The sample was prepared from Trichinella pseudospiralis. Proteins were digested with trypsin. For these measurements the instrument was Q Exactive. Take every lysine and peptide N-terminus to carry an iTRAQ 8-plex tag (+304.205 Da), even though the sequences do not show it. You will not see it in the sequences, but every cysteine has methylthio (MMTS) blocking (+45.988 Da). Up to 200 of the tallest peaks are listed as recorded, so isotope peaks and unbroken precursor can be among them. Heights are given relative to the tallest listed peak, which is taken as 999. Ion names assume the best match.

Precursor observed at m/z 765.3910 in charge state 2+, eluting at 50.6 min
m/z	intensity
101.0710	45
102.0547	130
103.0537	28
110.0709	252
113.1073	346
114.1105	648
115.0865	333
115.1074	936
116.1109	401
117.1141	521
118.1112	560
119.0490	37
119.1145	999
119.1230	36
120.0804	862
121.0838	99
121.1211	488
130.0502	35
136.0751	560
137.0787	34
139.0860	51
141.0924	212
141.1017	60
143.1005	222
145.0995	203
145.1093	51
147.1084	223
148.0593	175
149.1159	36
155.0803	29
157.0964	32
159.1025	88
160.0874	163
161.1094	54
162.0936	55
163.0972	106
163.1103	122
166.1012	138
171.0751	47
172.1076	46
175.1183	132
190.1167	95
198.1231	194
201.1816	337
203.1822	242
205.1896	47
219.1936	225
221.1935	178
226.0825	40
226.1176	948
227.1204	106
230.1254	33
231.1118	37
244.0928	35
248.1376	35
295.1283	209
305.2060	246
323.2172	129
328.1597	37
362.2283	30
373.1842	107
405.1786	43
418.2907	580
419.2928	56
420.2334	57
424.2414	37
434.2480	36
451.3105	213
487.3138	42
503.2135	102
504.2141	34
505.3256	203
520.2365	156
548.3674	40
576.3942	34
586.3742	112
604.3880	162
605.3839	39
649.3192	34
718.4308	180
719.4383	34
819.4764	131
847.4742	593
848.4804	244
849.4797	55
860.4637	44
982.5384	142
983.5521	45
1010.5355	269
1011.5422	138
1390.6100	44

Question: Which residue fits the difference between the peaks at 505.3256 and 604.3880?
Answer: The gap comes to 99.0624. The residue that fits is valine (V), residue mass 99.0684.

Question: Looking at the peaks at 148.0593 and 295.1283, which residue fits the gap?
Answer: They sit 147.0690 apart, and that matches phenylalanine (F) (residue mass 147.0684).

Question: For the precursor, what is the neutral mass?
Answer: Multiplying (m/z − 1.00728) by 2 gives a neutral mass of 1528.767 Da.

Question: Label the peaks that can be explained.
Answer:
ion	m/z
Imm-Q	101.0710
Imm-E	102.0547
reporter	113.1073
reporter	114.1105
reporter	115.1074
reporter	116.1109
reporter	117.1141
reporter	118.1112
reporter	119.1145
reporter	121.1211
y1-18	130.0502
Imm-Y	136.0751
Imm-Y M+1	137.0787
y1	148.0593
y2	295.1283
int(PQF)	373.1842
y3-18	405.1786
b1	418.2907
b1 M+1	419.2928
b2-18	487.3138
y4-17	503.2135
y4-17 M+1	504.2141
b2	505.3256
y4	520.2365
a3	576.3942
b3-18	586.3742
b3	604.3880
b4	718.4308
b4 M+1	719.4383
a5	819.4764
b5	847.4742
b5 M+1	848.4804
b5 M+2	849.4797
a6	982.5384
b6	1010.5355
b6 M+1	1011.5422

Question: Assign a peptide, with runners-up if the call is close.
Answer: ISVNEYPQFE (prob. 99%)

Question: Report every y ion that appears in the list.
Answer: y1, y2 and y4.